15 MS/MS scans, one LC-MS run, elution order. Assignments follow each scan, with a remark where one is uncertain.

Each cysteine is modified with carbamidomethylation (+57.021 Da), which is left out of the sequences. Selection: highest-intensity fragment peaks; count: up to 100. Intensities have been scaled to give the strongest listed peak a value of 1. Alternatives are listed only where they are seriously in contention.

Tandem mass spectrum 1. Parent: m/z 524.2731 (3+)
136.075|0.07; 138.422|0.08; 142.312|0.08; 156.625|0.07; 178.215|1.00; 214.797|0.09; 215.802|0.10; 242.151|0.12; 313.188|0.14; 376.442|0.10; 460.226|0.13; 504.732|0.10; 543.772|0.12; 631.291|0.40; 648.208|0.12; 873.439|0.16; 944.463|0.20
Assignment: AAVAATAAAK[GG]GNGGGGGR
P(correct): 90%
Formula: C62H107N25O23 | Matched intensity: 41% | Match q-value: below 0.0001 | From protein: Very-long-chain (3R)-3-hydroxyacyl-CoA dehydratase 2 (HACD2, Q6Y1H2)
Identified fragments: 631.291 (y8); 944.463 (y10); 873.439 (y9); 313.188 (b4); 460.226 (y6); 242.151 (b3); 543.772 (y12^2+)

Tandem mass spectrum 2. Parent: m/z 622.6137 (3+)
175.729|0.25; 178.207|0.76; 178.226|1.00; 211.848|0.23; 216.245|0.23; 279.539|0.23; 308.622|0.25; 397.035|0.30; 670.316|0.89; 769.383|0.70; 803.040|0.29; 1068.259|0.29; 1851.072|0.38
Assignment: HTENEEDK[GG]VSSSSFR
P(correct): 60%
Identified fragments: 670.316 (y6); 769.383 (y7)

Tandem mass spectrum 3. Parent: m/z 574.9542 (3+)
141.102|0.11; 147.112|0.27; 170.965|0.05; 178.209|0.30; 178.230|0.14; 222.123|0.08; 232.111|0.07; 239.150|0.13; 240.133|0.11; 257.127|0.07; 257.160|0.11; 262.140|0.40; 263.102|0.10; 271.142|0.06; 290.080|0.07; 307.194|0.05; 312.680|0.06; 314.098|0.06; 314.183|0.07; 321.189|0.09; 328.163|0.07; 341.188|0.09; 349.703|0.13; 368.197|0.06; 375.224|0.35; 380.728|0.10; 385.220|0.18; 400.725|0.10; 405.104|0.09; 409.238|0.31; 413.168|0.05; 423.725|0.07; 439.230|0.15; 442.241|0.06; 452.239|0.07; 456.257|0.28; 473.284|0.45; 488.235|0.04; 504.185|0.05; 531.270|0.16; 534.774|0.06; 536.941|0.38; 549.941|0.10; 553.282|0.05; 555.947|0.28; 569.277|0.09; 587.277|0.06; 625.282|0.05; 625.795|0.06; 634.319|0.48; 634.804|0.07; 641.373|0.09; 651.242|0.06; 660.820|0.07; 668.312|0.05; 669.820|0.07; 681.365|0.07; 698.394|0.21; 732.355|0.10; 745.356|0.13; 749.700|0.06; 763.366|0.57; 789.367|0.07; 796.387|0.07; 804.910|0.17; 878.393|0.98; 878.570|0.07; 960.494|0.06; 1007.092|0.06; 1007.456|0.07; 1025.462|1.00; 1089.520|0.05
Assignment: KQQAK[GG]FDECVLDK
P(correct): 99%
Formula: C73H119N21O25S | Matched intensity: 61% | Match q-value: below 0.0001 | From protein: NADH dehydrogenase [ubiquinone] 1 alpha subcomplex subunit 8 (NDUFA8, P51970)
Identified fragments: 1025.462 (y8); 878.393 (y7); 763.366 (y6); 634.319 (y5); 262.140 (y2); 375.224 (y3); 456.257 (b4); 147.112 (y1); 698.394 (b5); 385.220 (b3); 439.230 (b4-NH3); 349.703 (b5^2+); 239.150 (b2-H2O); 745.356 (y6-H2O); 240.133 (b2-NH3); 257.160 (b2); 263.102 (internal-FD); 341.188 (b5-NH3^2+); 405.104 (internal-DEC); 569.277 (parent-NH3^3+); 328.163 (internal-QQA); 660.820 (y10-H2O^2+); 290.080 (internal-EC); 669.820 (y10^2+); 789.367 (y12-NH3^2+); 314.183 (internal-AK[GG]); 681.365 (b5-NH3); 1007.456 (y8-H2O); 960.494 (b7); 442.241 (internal-QAK[GG]); 625.795 (y9-NH3^2+); 368.197 (b3-NH3); 1089.520 (b8); 625.282 (b9^2+)

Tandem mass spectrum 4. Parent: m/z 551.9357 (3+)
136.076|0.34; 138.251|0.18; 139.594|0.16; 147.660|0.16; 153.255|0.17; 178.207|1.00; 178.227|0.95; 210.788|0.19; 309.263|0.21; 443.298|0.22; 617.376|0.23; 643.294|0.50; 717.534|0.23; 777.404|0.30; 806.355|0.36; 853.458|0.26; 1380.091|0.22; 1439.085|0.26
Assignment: RNEWGYACSLK[GG]R
P(correct): 90%
Formula: C70H108N24O21S | Matched intensity: 29% | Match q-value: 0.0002 | From protein: Kelch-like protein 26 (KLHL26, Q53HC5)
Identified fragments: 643.294 (b5); 806.355 (b6); 136.076 (Y immonium); 777.404 (y5); 617.376 (y4)

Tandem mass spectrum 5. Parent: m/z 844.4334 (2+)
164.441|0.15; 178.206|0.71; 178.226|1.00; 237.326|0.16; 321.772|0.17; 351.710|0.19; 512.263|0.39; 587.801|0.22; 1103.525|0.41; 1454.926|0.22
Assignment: AASLK[GG]SNYNLPMHK
P(correct): 60%
Identified fragments: 1103.525 (y9); 512.263 (y4)

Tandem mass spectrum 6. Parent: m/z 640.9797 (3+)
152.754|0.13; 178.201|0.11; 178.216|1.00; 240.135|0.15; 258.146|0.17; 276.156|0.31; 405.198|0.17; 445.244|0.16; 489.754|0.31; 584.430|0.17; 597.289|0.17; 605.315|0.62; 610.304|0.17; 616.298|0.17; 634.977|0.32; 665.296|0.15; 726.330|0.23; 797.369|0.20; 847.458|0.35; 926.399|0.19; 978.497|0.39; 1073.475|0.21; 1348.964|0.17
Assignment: QKLEEDAEMK[GG]SLEEK
P(correct): 90%
Formula: C79H133N21O32S | Matched intensity: 57% | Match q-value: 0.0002 | From protein: Lupus La protein (SSB, P05455)
Identified fragments: 605.315 (y5); 978.497 (y7); 847.458 (y6); 634.977 (parent-H2O^3+); 489.754 (y7^2+); 276.156 (y2); 726.330 (b6-NH3); 797.369 (b7-NH3); 926.399 (b8-NH3); 405.198 (y3); 258.146 (y2-H2O); 240.135 (b2-NH3)

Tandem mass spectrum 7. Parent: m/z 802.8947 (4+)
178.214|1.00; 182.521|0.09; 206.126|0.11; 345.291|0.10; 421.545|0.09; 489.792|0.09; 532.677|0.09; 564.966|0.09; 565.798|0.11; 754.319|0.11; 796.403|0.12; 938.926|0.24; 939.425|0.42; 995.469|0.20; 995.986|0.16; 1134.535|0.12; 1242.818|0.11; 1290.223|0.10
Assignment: IILNSHSPAGSAAISQQDFHPK[GG]CSTANSR
P(correct): 60%
Identified fragments: 939.425 (y15^2+ M+1); 938.926 (y15^2+); 995.469 (y16^2+); 1134.535 (y9); 565.798 (b12-H2O^2+)

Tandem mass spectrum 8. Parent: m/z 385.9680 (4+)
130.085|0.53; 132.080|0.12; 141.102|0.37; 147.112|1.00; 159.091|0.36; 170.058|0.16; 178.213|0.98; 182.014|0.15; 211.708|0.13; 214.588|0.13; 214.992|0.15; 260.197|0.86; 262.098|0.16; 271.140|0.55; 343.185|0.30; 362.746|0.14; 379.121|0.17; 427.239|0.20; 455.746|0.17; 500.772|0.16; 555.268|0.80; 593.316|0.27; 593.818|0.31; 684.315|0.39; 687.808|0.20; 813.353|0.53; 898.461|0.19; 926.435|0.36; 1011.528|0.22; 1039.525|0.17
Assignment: LK[GG]WRPDEEILK
P(correct): 99%
Formula: C70H113N19O20 | Matched intensity: 46% | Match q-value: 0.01 | From protein: RNA-binding protein RO60 (RO60, P10155)
Identified fragments: 147.112 (y1); 260.197 (y2); 555.268 (internal-WRPD); 130.085 (y1-NH3); 159.091 (W immonium); 593.818 (y9^2+ M+1); 593.316 (y9^2+); 1011.528 (a7); 455.746 (b6^2+); 1039.525 (b7)

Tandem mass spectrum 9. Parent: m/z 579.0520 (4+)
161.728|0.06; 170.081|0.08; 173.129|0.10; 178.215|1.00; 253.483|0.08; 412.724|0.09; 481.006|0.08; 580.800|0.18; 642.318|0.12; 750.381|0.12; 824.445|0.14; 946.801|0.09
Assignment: NHLLQFALESPAK[GG]SPASSSSK
P(correct): 35%
Lower-ranked matches: NHLLQFALESPAKSPASSSSK[GG] - 25%
Localization is not certain.
Identified fragments (best match): 580.800 (y11^2+); 824.445 (b7); 412.724 (b7^2+)

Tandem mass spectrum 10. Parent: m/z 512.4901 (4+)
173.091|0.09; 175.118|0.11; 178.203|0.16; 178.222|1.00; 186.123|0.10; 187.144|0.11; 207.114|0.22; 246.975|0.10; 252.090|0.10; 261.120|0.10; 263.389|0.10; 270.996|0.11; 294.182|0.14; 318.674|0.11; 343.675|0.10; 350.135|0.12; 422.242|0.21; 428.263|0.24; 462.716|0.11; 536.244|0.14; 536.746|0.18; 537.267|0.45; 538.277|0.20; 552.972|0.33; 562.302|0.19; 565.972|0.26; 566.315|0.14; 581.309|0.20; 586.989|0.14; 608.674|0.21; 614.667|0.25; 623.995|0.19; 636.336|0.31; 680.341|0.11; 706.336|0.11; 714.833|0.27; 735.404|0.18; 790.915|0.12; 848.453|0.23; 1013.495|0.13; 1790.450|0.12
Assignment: MCTLIDK[GG]FDEHDGPVR
P(correct): 90%
Formula: C86H135N25O29S2 | Matched intensity: 16% | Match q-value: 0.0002 | From protein: Coatomer subunit alpha (COPA, P53621)
Identified fragments: 714.833 (y11^2+); 428.263 (y4); 536.746 (y9^2+ M+1); 536.244 (y9^2+); 175.118 (y1); 680.341 (y6); 462.716 (y8^2+); 186.123 (y3^2+)

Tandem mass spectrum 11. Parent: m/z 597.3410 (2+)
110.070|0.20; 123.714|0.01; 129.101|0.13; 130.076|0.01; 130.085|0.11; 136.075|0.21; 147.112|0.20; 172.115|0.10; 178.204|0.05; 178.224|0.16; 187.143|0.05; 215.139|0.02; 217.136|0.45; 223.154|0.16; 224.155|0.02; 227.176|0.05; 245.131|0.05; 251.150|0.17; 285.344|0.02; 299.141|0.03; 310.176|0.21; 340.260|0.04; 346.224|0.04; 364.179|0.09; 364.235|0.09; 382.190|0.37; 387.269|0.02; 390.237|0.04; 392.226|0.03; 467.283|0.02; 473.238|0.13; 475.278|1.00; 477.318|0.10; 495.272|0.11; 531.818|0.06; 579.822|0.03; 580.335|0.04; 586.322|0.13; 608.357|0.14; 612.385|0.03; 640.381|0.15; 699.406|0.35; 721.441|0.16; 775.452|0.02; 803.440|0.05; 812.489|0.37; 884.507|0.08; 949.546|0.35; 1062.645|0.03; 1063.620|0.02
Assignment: MIHILLYYK
P(correct): 99%
Formula: C59H92N12O12S | Matched intensity: 85% | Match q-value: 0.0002 | From protein: 26S proteasome non-ATPase regulatory subunit 10 (PSMD10, O75832)
Identified fragments: 475.278 (y7^2+); 217.136 (a2); 382.190 (b3); 812.489 (y6); 699.406 (y5); 949.546 (y7); 310.176 (y2); 136.075 (Y immonium); 147.112 (y1); 110.070 (H immonium); 251.150 (internal-IH); 721.441 (b6); 223.154 (internal-IH-CO); 608.357 (b5); 586.322 (y4); 129.101 (y1-H2O); 473.238 (y3); 495.272 (b4); 130.085 (y1-NH3); 477.318 (internal-IHIL); 364.235 (internal-IHI); 364.179 (b3-H2O); 884.507 (b7); 531.818 (y8^2+); 245.131 (b2); 227.176 (internal-IL); 390.237 (internal-LLY); 340.260 (internal-ILL)

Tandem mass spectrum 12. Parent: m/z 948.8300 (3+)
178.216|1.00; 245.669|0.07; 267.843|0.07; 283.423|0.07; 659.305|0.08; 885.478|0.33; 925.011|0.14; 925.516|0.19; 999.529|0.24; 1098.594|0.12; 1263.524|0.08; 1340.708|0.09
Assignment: SSGTASSVAFTPLQGLEIVNPQAAEK[GG]K
P(correct): 60%
Identified fragments: 885.478 (y7); 999.529 (y8); 925.516 (y16^2+ M+1); 925.011 (y16^2+); 1098.594 (y9); 1340.708 (y11); 659.305 (b8-H2O)

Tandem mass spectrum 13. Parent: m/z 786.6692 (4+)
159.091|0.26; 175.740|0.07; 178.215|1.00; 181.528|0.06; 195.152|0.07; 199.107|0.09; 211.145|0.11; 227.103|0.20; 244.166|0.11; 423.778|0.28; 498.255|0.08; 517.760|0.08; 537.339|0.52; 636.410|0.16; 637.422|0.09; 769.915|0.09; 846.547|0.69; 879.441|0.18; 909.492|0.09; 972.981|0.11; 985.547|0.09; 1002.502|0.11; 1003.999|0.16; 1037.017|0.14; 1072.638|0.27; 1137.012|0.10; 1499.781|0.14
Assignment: SDLTVK[GG]EKEELIEEWQPEPLVPPVPK
P(correct): 55%
Lower-ranked matches: SDLTVKEK[GG]EELIEEWQPEPLVPPVPK - 35%
Localization is not certain.
From protein: Serine palmitoyltransferase 1 (SPTLC1, O15269)
Identified fragments (best match): 846.547 (y8); 537.339 (y5); 423.778 (y8^2+); 1072.638 (y10); 159.091 (W immonium); 227.103 (internal-PE); 879.441 (b14^2+); 636.410 (y6); 1499.781 (b12); 211.145 (internal-PL); 244.166 (y2); 199.107 (internal-PE-CO); 498.255 (b5-H2O)

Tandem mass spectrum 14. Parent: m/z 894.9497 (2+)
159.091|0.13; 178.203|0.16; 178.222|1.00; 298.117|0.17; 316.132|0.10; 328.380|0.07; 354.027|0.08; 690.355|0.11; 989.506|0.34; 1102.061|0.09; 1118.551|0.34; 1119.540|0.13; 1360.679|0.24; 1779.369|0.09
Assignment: [Acetyl]-SWIK[GG]EGELSLWER
P(correct): 90%
Formula: C81H121N21O25 | Matched intensity: 47% | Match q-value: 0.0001 | From protein: Dehydrodolichyl diphosphate synthase complex subunit DHDDS (DHDDS, Q86SQ9)
Identified fragments: 1118.551 (y9); 989.506 (y8); 1360.679 (y10); 298.117 (b2-H2O); 159.091 (W immonium); 690.355 (y5); 316.132 (b2)

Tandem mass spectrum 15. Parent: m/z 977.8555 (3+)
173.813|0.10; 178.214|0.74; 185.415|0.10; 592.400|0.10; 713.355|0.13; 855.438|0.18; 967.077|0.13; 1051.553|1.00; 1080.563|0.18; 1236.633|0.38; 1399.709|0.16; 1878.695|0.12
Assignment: FAK[GG]NFLPILFNLYGQPVAAGDTPAPR
P(correct): 60%
Identified fragments: 1051.553 (y11); 1236.633 (y13); 855.438 (y9); 1399.709 (y14); 713.355 (y7)

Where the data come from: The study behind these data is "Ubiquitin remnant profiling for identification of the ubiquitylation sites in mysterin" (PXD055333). The analysed material came from Homo sapiens. The study maps ubiquitylation sites in the ubiquitin ligase mysterin by ubiquitin remnant (K-ε-GG) profiling. HEK293T cells transiently expressed FLAG-tagged wild-type mysterin or its RING finger, RZ finger, ATPase, or combined mutants, or an empty mock control, each in duplicate. Sample details: strain: HEK293T; material: cells; extract: K-ε-GG ubiquitin remnant peptide enrichment. Digest: trypsin. Fragment spectra were generated by HCD and measured on Orbitrap Fusion Lumos.